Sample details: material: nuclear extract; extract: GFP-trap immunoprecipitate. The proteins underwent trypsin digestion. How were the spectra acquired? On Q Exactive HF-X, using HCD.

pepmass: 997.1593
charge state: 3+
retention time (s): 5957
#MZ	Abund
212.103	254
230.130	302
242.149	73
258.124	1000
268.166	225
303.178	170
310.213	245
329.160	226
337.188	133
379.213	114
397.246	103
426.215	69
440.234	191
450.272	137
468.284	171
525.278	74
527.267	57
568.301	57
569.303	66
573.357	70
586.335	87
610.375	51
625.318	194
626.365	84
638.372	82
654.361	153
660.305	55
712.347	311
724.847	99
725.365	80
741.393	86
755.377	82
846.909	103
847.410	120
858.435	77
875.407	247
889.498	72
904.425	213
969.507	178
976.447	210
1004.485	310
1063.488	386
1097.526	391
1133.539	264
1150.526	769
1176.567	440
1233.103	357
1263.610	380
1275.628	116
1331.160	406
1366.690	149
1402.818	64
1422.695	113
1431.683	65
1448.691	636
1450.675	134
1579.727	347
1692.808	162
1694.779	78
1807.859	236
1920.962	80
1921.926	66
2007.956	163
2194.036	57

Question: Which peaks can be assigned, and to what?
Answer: 230.130: a2; 242.149: internal-QL; 258.124: b2; 268.166: internal-APV; 303.178: y2; 310.213: internal-PVI; 329.160: b3; 397.246: internal-PVIS; 426.215: b4; 440.234: y3; 468.284: internal-PVISA; 525.278: b5; 568.301: y4; 610.375: a6; 625.318: y5; 638.372: b6; 654.361: internal-PVISAW; 712.347: y6; 724.847: y13^2; 846.909: y15^2; 847.410: y15^2 M+1; 875.407: y7; 904.425: y16^2; 976.447: y8; 1004.485: y18^2; 1063.488: y9; 1097.526: y19^2; 1150.526: y10; 1176.567: y21^2; 1233.103: y22^2; 1263.610: y11; 1331.160: y24^2; 1366.690: y25^2; 1431.683: y13-NH3; 1448.691: y13; 1579.727: y14; 1692.808: y15; 1807.859: y16; 2007.956: y18; 2194.036: y19

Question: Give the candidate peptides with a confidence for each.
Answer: AWAPVISAWSIDLMGQLSSTYSGQHQR
Probability correct: 99%

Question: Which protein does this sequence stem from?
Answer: Integrator complex subunit 5 (Ints5, Q8CHT3), residues 139 to 165.

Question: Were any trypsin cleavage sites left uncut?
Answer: There are none.